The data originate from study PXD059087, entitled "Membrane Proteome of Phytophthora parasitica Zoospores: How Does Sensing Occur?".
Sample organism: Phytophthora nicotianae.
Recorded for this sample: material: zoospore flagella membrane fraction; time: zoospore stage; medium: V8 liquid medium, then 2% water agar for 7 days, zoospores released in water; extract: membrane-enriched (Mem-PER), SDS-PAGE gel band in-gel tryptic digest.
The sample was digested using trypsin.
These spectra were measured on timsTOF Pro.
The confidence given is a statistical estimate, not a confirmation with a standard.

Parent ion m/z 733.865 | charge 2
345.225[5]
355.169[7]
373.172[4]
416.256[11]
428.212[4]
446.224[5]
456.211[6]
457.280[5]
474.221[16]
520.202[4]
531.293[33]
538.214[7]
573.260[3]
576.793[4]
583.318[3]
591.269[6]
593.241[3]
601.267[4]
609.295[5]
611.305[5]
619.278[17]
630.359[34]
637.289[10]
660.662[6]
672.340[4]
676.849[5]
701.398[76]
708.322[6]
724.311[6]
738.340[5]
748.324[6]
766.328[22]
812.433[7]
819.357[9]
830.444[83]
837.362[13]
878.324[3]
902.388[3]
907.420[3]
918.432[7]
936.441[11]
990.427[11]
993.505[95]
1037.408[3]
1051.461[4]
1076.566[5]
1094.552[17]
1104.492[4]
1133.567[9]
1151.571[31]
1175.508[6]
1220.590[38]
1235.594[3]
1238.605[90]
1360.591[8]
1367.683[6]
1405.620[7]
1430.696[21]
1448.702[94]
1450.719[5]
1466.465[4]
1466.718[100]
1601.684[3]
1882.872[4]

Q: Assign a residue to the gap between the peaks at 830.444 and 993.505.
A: Observed 163.061, residue mass 163.063, matched to tyrosine (Y).

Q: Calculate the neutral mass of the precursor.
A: From (m/z − 1.00728) × 2 we get 1465.715 Da.

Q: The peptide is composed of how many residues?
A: The peptide has 14 residues.

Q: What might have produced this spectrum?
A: DLSGTYEAVDALGR (confidence 0.99)

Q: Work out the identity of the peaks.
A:
m/z 345.225: y_3
m/z 373.172: b_4
m/z 446.224: a_5
m/z 456.211: b_5-H2O
m/z 474.221: b_5
m/z 531.293: y_5
m/z 619.278: b_6-H2O
m/z 630.359: y_6
m/z 637.289: b_6
m/z 701.398: y_7
m/z 748.324: b_7-H2O
m/z 766.328: b_7
m/z 812.433: y_8-H2O
m/z 819.357: b_8-H2O
m/z 830.444: y_8
m/z 837.362: b_8
m/z 918.432: b_9-H2O
m/z 936.441: b_9
m/z 993.505: y_9
m/z 1051.461: b_10
m/z 1094.552: y_10
m/z 1104.492: b_11-H2O
m/z 1133.567: y_11-H2O
m/z 1151.571: y_11
m/z 1220.590: y_12-H2O
m/z 1235.594: b_12
m/z 1238.605: y_12
m/z 1466.718: parent

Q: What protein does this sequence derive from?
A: Uncharacterized protein (L917_14271, W2KNW8), residues 186 to 199 (other genes whose proteins hold it: 5).